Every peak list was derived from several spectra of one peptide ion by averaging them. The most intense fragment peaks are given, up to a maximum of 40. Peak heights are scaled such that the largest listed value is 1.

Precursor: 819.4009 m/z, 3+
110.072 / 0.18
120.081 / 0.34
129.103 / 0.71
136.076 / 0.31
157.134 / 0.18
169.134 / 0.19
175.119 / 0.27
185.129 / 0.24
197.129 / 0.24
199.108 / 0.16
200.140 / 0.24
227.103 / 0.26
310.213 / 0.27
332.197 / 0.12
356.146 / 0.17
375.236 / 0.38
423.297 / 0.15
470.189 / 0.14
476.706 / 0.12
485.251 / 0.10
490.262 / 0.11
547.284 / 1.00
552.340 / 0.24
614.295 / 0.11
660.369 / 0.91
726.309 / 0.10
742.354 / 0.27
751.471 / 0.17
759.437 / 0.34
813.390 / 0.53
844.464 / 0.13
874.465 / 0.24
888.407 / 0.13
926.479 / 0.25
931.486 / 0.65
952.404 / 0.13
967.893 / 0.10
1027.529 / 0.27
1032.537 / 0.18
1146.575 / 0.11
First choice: IAFVTGHPEYDAQTLAQEYFR (90%)
PTMs: none; Monoisotopic mass: 2455.1808 Da; Bonds covered: 9 of 20
Peak identities:
- 110.072: immonium H
- 120.081: immonium F
- 136.076: immonium Y
- 157.134: a2
- 175.119: y1
- 185.129: b2
- 332.197: b3
- 485.251: y3
- 614.295: y4
- 742.354: y5
- 813.390: y6
- 926.479: y7
- 1027.529: y8

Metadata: The sample under study is from Escherichia coli. Dissociation method: HCD.